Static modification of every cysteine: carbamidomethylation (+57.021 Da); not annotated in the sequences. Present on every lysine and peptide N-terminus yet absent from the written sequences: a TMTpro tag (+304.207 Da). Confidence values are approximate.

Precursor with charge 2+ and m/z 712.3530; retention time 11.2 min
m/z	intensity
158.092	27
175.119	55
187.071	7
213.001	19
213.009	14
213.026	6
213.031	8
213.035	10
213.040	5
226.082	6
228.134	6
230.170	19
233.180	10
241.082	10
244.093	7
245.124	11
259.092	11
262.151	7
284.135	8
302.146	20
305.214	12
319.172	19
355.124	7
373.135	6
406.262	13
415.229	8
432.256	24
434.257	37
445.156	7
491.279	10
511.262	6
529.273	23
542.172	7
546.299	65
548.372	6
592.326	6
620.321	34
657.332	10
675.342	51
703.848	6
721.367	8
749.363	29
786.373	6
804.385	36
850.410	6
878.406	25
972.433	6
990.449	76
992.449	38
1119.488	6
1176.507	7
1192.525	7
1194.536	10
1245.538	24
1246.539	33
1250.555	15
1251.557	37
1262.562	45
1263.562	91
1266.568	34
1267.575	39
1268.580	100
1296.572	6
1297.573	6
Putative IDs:
* EGEEENLGSR (99%)
Mods: only the fixed ones | Molecular formula: C51[13C]7H95N15[15N]2O24 | Theoretical neutral mass: 1422.6911 Da | Precursor mass error: +0.2 ppm | Matched intensity: 56% | Bonds covered: 9 of 9 | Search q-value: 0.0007 | Protein's organism: Rattus norvegicus | Order not fixed by the main ion series: none
Annotation: 158.092 -> y1-NH3 | 175.119 -> y1 | 187.071 -> internal GE | 226.082 -> internal EN-H2O | 228.134 -> internal NL | 241.082 -> internal EE-H2O | 244.093 -> internal EN | 245.124 -> y2-NH3 | 259.092 -> internal EE | 262.151 -> y2 | 302.146 -> y3-NH3 | 305.214 -> cleaved tag | 319.172 -> y3 | 355.124 -> internal EEN-H2O | 373.135 -> internal EEN | 406.262 -> a1 | 415.229 -> y4-NH3 | 432.256 -> y4 | 434.257 -> b1 | 445.156 -> internal GEEE | 491.279 -> b2 | 529.273 -> y5-NH3 | 546.299 -> y5 | 592.326 -> a3 | 620.321 -> b3 | 657.332 -> y6-H2O | 675.342 -> y6 | 721.367 -> a4 | 749.363 -> b4 | 786.373 -> y7-H2O | 804.385 -> y7 | 850.410 -> a5 | 878.406 -> b5 | 972.433 -> y9-H2O | 990.449 -> y9 | 992.449 -> b6

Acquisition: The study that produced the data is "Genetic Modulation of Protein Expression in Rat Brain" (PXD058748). The analysed material came from Rattus norvegicus. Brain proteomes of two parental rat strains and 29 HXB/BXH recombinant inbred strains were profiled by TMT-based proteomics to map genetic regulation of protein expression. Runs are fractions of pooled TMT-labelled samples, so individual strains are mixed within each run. Recorded for this sample: material: whole brain. Proteolysis was carried out with trypsin. Which instrument and fragmentation? Orbitrap Fusion and HCD.